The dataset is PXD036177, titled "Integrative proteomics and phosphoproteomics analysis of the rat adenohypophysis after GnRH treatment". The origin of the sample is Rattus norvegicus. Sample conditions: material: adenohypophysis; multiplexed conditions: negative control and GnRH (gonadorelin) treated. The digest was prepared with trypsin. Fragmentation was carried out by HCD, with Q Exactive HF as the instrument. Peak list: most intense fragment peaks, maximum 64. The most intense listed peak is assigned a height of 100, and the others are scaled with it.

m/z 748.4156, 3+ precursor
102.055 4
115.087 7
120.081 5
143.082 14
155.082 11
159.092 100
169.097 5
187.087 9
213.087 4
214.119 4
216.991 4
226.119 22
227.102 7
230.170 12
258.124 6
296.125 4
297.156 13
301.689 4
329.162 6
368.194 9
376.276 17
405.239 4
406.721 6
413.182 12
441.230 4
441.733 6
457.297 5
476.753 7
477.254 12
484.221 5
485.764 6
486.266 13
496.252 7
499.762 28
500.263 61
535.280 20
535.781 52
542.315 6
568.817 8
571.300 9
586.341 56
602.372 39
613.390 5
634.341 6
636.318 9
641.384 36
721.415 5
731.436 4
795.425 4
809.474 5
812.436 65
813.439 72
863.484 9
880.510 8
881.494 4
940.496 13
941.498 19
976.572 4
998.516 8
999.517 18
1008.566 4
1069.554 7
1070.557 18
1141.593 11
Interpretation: [+229.1629]-SPQVPAAQQMLNFPEK[+229.1629] 0.99
Theoretical neutral mass: 2242.2186 Da
Explained intensity: 17%
Cleavages seen: 9 of 15
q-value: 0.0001
Observed mass: 2242.225 Da
Labelled peaks: imm E at 102.055, imm F at 120.081, whole tag at 230.170, y(3)++ at 301.689, y(1) at 376.276, b(3) at 542.315, y(3) at 602.372, a(4) at 613.390, b(4) at 641.384, b(5)-NH3 at 721.415, y(4)-H2O at 731.436, b(6) at 809.474, y(5) at 863.484, b(7) at 880.510, y(6) at 976.572, b(8) at 1008.566